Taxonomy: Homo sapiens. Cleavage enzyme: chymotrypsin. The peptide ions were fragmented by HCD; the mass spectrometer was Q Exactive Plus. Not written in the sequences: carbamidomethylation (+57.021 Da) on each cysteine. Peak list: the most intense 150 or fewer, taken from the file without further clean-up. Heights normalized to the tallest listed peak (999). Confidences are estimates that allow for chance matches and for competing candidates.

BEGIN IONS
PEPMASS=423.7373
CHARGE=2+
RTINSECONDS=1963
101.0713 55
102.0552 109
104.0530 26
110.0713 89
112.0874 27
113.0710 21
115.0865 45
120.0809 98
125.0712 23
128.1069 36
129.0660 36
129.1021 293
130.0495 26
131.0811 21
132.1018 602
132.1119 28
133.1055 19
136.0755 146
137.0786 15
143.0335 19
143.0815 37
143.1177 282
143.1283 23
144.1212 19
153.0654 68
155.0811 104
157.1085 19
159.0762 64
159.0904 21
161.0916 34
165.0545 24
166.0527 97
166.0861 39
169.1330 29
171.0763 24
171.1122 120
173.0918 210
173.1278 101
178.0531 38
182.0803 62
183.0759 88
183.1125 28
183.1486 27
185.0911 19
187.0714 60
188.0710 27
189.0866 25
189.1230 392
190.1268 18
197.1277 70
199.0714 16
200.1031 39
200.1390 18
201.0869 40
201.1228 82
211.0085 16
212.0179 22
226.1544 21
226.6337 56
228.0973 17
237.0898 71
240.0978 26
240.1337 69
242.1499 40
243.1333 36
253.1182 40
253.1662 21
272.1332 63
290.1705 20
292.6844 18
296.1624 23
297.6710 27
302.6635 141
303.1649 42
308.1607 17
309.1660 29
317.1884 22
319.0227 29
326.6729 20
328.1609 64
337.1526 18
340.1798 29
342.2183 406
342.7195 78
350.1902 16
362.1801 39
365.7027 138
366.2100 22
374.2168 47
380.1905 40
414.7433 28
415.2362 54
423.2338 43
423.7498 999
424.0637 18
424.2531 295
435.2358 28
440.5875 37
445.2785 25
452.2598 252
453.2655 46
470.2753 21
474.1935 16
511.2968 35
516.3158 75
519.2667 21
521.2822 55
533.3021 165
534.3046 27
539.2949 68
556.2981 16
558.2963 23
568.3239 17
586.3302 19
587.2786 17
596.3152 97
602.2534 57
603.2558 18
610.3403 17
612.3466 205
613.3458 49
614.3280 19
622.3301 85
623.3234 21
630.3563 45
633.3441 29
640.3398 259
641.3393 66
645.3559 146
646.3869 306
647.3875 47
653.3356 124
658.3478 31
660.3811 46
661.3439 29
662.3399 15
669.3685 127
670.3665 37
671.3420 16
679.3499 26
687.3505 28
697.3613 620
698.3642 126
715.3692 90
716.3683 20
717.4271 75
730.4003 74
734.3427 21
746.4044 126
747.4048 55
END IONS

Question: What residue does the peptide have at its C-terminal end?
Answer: L/I, leucine or isoleucine.

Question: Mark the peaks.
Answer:
a1: 102.0552
imm R-NH3: 112.0874
y1: 132.1018
y1 isotope: 133.1055
y2-H2O: 171.1122
a2: 173.0918
b2-H2O: 183.0759
y2: 189.1230
y2 isotope: 190.1268
b2: 201.0869
b4-H2O^2: 226.6337
y3: 290.1705
b3-H2O: 296.1624
b4-H2O: 452.2598
b4-H2O isotope: 453.2655
b4: 470.2753
y5: 533.3021
y5 isotope: 534.3046
b5-H2O: 539.2949
a6: 630.3563
b6-H2O: 640.3398
b6-H2O isotope: 641.3393
y6: 646.3869
y6 isotope: 647.3875
b6: 658.3478
b7-H2O: 697.3613
b7-H2O isotope: 698.3642
b7: 715.3692
b7 isotope: 716.3683
y7: 717.4271

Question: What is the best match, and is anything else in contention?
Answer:
  EALRSTGL (99%)

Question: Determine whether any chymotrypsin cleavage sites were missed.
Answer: Yes: after L3 (1 in all).

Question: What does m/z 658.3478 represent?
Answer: Peak at m/z 658.3478, assigned b6: the first 6 residues (EALRST), charge 1+.

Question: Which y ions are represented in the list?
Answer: y1, y2, y3, y5, y6 and y7.